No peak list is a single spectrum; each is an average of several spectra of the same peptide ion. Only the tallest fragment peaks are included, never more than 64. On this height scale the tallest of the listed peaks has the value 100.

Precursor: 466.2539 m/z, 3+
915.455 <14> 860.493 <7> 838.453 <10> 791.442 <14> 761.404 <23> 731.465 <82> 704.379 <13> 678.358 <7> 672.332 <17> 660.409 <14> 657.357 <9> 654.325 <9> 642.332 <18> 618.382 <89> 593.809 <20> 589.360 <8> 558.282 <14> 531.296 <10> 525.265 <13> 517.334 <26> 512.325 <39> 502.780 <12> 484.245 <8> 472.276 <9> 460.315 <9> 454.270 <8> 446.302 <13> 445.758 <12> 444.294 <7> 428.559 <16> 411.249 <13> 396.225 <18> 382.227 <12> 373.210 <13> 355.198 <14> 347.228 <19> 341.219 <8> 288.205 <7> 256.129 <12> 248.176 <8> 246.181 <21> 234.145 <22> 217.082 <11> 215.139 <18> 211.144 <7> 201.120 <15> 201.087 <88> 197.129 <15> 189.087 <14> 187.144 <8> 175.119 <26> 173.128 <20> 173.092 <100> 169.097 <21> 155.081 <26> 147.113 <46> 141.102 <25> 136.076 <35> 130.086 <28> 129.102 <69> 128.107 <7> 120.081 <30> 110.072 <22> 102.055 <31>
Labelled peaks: y1 +K 147.113 | y2 +S 234.145 | y4 +YQ 525.265 | y5 +F 672.332 | y7 +DK 915.455 | y9^2 +SI 558.282 | y10^2 +A 593.809 | y11^2 +P 642.332 | y11^3 428.559 | b2 +IP 211.144 | y1-H2O 129.102 | y1-NH3 130.086 | y3-NH3^2 173.092 | y5-H2O 654.325 | internal-PAS 256.129 | internal-PASID 484.245 | immonium F 120.081 | immonium Y 136.076
Interpretation: IPASIDKFYQSK
Probability correct: 99%
Mods: none; Elemental formula: C65H101N15O19; Calculated monoisotopic mass: 1395.7398 Da; Matched intensity: 35%

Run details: The sample derives from Escherichia coli. Fragmented by HCD.